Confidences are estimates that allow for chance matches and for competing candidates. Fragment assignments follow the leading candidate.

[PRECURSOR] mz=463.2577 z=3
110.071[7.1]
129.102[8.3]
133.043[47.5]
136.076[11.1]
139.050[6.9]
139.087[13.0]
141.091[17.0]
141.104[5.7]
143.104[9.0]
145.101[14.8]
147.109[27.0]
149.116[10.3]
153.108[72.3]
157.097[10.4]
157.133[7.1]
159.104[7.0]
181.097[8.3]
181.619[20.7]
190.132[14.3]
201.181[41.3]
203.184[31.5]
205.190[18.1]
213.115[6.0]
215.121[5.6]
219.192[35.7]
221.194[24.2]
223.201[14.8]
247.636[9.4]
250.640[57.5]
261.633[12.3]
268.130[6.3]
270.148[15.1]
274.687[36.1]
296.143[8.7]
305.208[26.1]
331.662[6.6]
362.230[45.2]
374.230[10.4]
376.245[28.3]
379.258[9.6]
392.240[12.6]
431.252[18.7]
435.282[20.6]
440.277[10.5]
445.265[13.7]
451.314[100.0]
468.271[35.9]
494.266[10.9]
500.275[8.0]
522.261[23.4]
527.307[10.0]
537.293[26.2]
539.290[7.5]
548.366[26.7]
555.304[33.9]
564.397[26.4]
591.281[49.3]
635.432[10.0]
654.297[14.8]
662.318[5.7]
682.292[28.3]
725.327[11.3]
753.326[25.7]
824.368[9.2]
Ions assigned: 133.043 immonium C(cam) | 305.208 intact tag | 362.230 b1 | 451.314 y1 | 494.266 a2 | 522.261 b2 | 564.397 y2 | 635.432 y3 | 654.297 a3 | 682.292 b3 | 725.327 a4 | 753.326 b4 | 824.368 b5
ID: (itraq8)-GC(cam)C(cam)AALK(itraq8)
Match confidence: 99%
Precursor mass error: -4.3 ppm | Bond coverage: 6 of 6 | Stretches of unproven order: none

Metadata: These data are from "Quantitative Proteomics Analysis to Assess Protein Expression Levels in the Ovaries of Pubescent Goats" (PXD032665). Sample source (organism): Capra hircus. Conditions of this sample: strain: Anhui white goat; material: ovary; itraq mix: prepubertal and pubertal ovaries. Cleavage enzyme: trypsin. Data acquired on Q Exactive HF.